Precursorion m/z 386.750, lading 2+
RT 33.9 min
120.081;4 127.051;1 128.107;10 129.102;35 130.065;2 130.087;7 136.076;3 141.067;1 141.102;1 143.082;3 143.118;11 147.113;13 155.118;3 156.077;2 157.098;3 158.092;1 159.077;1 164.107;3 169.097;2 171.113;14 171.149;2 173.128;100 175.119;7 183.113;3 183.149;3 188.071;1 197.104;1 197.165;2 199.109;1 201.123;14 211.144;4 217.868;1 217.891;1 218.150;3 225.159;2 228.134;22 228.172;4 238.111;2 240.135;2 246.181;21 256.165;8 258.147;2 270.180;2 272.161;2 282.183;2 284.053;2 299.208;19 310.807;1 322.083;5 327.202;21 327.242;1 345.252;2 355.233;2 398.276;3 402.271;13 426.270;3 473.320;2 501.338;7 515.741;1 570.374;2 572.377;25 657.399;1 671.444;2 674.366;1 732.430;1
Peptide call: TVAVGVVK
Confidence: very high
Next best: nothing close
PTMs: none; Neutral mass: 771.485 Da; Termini: one end was not made by the enzyme; Residues whose order the peaks leave open: none
Peak assignments: [(173.128, "a2"), (129.102, "y1-H2O"), (572.377, "y6"), (228.134, "internal-AVG"), (327.202, "internal-VAVG"), (246.181, "y2"), (171.113, "internal-VA"), (201.123, "b2"), (147.113, "y1"), (402.271, "y4"), (143.118, "internal-VA-CO"), (256.165, "internal-VGV"), (501.338, "y5"), (130.087, "y1-NH3"), (228.172, "y2-H2O"), (157.098, "internal-VG"), (183.113, "b2-H2O"), (345.252, "y3"), (272.161, "b3"), (355.233, "internal-VGVV"), (671.444, "y7"), (270.180, "internal-VAV")]

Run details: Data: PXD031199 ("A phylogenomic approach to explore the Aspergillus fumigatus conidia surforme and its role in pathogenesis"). Protease: trypsin. The instrument was Q Exactive HF.